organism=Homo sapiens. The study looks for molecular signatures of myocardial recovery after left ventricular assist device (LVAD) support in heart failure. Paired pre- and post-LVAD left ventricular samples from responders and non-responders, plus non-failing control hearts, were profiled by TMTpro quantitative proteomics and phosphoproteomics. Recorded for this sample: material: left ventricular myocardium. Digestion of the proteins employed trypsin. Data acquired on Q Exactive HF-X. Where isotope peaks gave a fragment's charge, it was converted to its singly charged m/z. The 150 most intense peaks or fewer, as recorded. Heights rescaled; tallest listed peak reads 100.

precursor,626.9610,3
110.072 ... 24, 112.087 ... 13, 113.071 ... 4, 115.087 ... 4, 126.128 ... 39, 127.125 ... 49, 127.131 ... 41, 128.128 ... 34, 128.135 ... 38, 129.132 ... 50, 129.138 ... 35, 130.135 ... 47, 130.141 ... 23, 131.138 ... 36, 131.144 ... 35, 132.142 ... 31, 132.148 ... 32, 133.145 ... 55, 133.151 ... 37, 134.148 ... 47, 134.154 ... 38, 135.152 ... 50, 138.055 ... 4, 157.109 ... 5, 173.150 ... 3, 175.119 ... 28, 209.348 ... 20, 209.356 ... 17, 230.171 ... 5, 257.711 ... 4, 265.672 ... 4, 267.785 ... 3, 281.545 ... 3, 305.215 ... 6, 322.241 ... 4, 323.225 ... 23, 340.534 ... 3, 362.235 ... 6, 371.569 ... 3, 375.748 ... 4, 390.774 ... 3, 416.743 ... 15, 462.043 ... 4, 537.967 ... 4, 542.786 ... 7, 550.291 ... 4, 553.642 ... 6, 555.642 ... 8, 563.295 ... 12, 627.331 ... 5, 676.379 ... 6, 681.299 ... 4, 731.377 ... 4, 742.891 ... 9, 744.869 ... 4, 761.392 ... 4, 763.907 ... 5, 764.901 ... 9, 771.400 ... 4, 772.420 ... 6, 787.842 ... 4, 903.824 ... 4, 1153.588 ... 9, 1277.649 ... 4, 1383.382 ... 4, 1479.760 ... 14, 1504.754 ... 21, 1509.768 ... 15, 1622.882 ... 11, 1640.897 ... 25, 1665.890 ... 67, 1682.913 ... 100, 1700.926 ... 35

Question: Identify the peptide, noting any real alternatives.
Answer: (+304.21)-S(+79.97)RS(+79.97)HDRLPYQR
Reliability: confident

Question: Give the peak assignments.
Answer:
- imm(H), 110.072
- imm(R-NH3), 112.087
- reporter ion, 126.128
- reporter ion, 127.125
- reporter ion, 127.131
- reporter ion, 128.128
- reporter ion, 128.135
- reporter ion, 129.132
- reporter ion, 129.138
- reporter ion, 130.135
- reporter ion, 130.141
- reporter ion, 131.138
- reporter ion, 131.144
- reporter ion, 132.142
- reporter ion, 132.148
- reporter ion, 133.145
- reporter ion, 133.151
- reporter ion, 134.148
- reporter ion, 134.154
- reporter ion, 135.152
- y1-H2O, 157.109
- y1, 175.119
- b2-H3PO4^2+, 265.672
- whole tag, 305.215
- y6^2+, 416.743
- y8^2+, 542.786
- y4, 563.295
- y5, 676.379
- y9-H3PO4, 1153.588

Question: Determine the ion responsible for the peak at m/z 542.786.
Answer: The peak at m/z 542.786 is assigned to y8^2+, which represents the last 8 residues (HDRLPYQR), charge 2+.

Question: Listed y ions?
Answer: y1, y4, y5, y6 and y8.